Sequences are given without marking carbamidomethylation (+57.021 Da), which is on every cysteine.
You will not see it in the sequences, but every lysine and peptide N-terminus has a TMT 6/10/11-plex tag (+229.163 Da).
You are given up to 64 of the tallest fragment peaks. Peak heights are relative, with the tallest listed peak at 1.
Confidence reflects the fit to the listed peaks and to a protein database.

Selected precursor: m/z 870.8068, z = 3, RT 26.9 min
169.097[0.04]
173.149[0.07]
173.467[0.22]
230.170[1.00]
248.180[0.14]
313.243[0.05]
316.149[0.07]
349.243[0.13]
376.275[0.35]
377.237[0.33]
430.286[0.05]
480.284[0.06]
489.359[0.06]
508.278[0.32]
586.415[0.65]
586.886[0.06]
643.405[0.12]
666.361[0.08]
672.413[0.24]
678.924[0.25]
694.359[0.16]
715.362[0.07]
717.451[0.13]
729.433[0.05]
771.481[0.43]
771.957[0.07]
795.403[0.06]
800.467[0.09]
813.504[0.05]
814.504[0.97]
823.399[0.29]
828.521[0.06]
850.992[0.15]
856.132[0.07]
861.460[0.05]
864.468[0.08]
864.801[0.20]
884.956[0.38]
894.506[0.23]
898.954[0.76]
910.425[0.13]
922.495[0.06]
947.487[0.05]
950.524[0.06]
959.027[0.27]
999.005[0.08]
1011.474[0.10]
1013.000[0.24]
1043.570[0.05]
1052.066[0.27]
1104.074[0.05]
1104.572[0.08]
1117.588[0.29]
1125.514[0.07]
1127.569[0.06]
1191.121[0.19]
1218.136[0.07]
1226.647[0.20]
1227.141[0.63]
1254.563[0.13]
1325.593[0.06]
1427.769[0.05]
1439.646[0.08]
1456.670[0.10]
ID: FMWESTGGEANKPMPLK
Match probability: 0.99
PTMs: only the fixed ones | Molecular formula: C110[13C]12H191N24[15N]3O31S2 | Calculated monoisotopic mass: 2609.3954 Da | Precursor mass error: +1.2 ppm | Share of listed intensity explained: 68% | Bonds covered: 16 of 16 | Species: Chaetomium thermophilum | Measured neutral mass: 2609.399 Da | Stretches of unproven order: none
Assigned peaks: 230.170 whole tag, 814.504 y5, 898.954 b12^2+, 586.415 y3, 376.275 y1, 377.237 b1, 508.278 b2, 1117.588 y16^2+, 823.399 b4, 959.027 y14^2+, 1052.066 y15^2+, 678.924 y8^2+, 1013.000 b14^2+, 894.506 y13^2+, 864.801 p-H2O^3+, 694.359 b3, 850.992 y12^2+, 349.243 a1, 717.451 y4, 910.425 b5, 1254.563 b9, 643.405 y7^2+, 1011.474 b6, 800.467 y11^2+, 666.361 a3, 1439.646 b11, 771.957 y10^2+, 1125.514 b8, 1325.593 b10, 480.284 a2, 489.359 y2, 795.403 a4, 947.487 b13^2+

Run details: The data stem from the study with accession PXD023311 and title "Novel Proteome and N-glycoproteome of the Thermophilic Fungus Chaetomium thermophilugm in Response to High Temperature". This sample is of Thermochaetoides thermophila origin. Sample details: strain: CGMCC 3.17990; material: mycelium; medium: CCM medium; time: 3 days growth; temperature: 30, 50 and 55 °C mixed in one TMT set; fraction: 17. Digestion enzyme: trypsin. Measured on Q Exactive Plus (HCD).